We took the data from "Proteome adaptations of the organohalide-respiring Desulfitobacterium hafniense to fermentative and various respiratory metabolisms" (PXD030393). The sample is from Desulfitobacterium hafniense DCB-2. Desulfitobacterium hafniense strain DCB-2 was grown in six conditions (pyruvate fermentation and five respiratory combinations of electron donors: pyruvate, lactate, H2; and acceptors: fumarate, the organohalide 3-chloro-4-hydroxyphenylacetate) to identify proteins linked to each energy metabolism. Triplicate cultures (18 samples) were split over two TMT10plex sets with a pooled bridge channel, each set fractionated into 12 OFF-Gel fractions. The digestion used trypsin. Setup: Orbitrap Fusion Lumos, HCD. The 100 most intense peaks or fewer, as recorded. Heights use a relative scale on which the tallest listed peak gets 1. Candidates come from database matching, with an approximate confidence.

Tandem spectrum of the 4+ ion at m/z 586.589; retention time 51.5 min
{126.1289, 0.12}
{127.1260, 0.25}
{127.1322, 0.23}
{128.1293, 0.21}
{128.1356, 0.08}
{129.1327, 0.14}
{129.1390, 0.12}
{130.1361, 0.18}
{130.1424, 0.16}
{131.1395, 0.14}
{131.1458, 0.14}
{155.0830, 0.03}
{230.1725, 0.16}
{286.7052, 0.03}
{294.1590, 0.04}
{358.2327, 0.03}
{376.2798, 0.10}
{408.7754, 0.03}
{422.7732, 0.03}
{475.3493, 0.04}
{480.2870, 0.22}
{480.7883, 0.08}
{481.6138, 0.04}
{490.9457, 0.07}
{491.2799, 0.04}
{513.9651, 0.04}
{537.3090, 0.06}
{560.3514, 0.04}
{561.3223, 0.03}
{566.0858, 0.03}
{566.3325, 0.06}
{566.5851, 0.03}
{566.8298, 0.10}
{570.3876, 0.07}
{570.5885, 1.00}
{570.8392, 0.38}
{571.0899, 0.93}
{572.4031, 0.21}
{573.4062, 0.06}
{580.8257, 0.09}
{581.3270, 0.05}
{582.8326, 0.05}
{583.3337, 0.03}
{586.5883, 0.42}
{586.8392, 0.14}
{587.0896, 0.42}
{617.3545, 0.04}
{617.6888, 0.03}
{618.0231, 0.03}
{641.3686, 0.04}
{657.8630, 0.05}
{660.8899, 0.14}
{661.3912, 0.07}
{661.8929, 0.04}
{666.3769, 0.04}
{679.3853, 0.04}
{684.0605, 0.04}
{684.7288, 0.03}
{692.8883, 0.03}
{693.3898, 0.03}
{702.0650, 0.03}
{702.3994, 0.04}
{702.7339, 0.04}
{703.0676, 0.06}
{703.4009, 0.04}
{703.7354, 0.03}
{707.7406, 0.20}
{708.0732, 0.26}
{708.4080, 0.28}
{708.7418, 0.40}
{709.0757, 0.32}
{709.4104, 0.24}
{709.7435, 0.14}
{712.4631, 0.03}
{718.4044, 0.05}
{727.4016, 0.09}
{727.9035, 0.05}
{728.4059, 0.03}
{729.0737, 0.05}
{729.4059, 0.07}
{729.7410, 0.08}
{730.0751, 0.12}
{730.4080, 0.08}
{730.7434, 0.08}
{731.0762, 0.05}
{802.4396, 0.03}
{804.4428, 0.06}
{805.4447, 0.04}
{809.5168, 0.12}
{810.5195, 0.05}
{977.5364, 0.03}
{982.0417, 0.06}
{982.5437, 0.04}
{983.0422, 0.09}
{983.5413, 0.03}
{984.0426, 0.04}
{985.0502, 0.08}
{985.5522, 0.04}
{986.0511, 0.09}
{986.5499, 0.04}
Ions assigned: 376.2798 [y1]; 475.3493 [y2]; 572.4031 [y3]; 286.7052 [y3++]; 692.8883 [y11++]; 358.2327 [b1]; 422.7732 [b3++]; 480.2870 [b4++]; 537.3090 [b5++]; 580.8257 [b6++]; 657.8630 [b8++]; 490.9457 [b9+++]; 712.4631 [y5-CH4SO]; 809.5168 [y6-CH4SO]; 660.8899 [y11-CH4SO++]; 985.0502 [y14-NH3++]; 727.4016 [b9-NH3++]; 804.4428 [b11-NH3++]; 570.5885 [prec-CH4SO++++]; 586.5883 [prec++++]; 230.1725 [tag ion]; 126.1289 [reporter ion]; 127.1260 [reporter ion]; 127.1322 [reporter ion]; 128.1293 [reporter ion]; 128.1356 [reporter ion]; 129.1327 [reporter ion]; 129.1390 [reporter ion]; 130.1361 [reporter ion]; 130.1424 [reporter ion]; 131.1395 [reporter ion]; 131.1458 [reporter ion]; 480.7883 [b4++ isotope]; 491.2799 [b9+++ isotope]; 570.8392 [prec-CH4SO++++ isotope]; 571.0899 [prec-CH4SO++++ 2nd isotope]; 573.4062 [y3 isotope]; 581.3270 [b6++ isotope]; 586.8392 [prec++++ isotope]; 661.3912 [y11-CH4SO++ isotope]; 661.8929 [y11-CH4SO++ 2nd isotope]; 693.3898 [y11++ isotope]; 727.9035 [b9-NH3++ isotope]; 728.4059 [b9-NH3++ 2nd isotope]; 810.5195 [y6-CH4SO isotope]; 985.5522 [y14-NH3++ isotope]
Leading candidate: (tmt)-QK(tmt)EDNSPGRPGM(ox)PVK(tmt) (confident, 99%)
Modifications: a TMT 6/10/11-plex tag on the N-terminus, a TMT 6/10/11-plex tag on K2, oxidation on M12 and a TMT 6/10/11-plex tag on K15; Formula: C92[13C]12H174N25[15N]3O30S; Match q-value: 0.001; Protein match: 4Fe-4S ferredoxin iron-sulfur binding domain-containing protein (Dhaf_4394, B8FVJ7); Protein positions: 282-296; Observed mass: 2342.327 Da